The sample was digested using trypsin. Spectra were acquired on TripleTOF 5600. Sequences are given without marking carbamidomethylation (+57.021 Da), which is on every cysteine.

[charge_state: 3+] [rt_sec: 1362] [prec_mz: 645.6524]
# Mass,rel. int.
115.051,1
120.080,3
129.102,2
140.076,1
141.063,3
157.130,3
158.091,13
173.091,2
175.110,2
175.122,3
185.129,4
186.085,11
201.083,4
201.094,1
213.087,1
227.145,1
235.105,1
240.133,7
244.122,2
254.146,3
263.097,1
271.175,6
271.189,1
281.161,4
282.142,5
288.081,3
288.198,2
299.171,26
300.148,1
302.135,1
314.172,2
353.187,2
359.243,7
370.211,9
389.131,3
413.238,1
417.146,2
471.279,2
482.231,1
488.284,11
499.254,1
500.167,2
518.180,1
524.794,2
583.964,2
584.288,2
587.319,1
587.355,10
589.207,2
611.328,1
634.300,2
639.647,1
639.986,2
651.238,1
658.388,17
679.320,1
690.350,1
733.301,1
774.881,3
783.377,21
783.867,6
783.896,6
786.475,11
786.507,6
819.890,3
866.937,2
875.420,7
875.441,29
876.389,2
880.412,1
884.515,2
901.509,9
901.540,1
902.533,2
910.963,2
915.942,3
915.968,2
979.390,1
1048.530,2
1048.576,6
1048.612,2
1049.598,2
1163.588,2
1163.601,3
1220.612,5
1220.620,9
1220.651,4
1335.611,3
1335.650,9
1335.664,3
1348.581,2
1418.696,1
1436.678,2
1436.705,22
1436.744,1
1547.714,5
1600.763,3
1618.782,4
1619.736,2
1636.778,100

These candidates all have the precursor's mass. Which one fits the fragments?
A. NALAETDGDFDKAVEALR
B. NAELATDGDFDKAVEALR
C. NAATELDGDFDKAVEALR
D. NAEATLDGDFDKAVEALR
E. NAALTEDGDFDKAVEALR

Candidate A. Matched b and y ions per candidate: 23 for A, 19 for B, 17 for C, 17 for D and 19 for E.

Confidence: 99%
Peaks accounted for: 1636.778 y15, 875.441 y16++, 299.171 b3, 1436.705 y13, 783.377 y14++, 658.388 y6, 158.091 a2, 488.284 y4, 786.475 y7, 186.085 b2, 587.355 y5, 370.211 b4, 1220.620 y11, 1335.650 y12, 901.509 y8, 359.243 y3, 271.175 a3, 1048.576 y9, 1547.714 y14-H2O, 282.142 b3-NH3, 1618.782 y15-H2O, 185.129 int AL, 281.161 b3-H2O, 175.122 y1, 288.081 int DGD, 120.080 imm(F), 1163.601 y10, 389.131 int TDGD, 639.986 precursor-NH3+++, 353.187 b4-NH3, 314.172 int LAE, 524.794 y9++, 583.964 y16+++, 288.198 y2, 866.937 y16-NH3++, 1619.736 y15-NH3, 1348.581 b13, 910.963 y17++, 482.231 b5-NH3, 499.254 b5, 302.135 int AET, 1418.696 y13-H2O, 413.238 int VEAL, 639.647 precursor-H2O+++